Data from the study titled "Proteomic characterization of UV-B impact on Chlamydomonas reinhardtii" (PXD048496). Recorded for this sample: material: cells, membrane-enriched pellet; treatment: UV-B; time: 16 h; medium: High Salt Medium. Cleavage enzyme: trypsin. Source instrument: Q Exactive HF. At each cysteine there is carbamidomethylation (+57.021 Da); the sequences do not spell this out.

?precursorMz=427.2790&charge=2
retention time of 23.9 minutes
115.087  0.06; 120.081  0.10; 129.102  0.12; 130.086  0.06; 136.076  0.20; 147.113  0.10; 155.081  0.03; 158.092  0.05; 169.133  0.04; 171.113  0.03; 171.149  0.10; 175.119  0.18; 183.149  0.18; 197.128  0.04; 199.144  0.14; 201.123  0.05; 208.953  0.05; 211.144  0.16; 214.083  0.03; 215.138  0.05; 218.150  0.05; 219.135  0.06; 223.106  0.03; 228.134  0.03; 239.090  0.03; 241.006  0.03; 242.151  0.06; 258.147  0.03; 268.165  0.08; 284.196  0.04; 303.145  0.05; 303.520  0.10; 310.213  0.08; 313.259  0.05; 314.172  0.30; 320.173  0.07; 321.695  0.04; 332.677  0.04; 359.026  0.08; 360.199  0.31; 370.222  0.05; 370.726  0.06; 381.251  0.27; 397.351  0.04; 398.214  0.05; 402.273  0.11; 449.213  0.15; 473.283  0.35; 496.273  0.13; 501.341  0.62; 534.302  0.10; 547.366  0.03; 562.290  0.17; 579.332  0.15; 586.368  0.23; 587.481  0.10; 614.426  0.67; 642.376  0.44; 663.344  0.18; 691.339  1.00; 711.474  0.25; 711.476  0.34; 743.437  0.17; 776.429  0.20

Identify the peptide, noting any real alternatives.
AAPLVALAK, probability 99%

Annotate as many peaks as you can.
115.087: a2, 129.102: y1-H2O, 130.086: y1-NH3, 147.113: y1, 201.123: y2-NH3, 218.150: y2, 284.196: int. LVA, 310.213: int. PLV, 381.251: int. APLV, 402.273: y4, 501.341: y5, 614.426: y6, 711.476: y7

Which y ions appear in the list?
y1, y2, y4, y5, y6 and y7.

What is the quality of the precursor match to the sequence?
That is an error of +0.2 ppm, since the calculated m/z is 427.2789.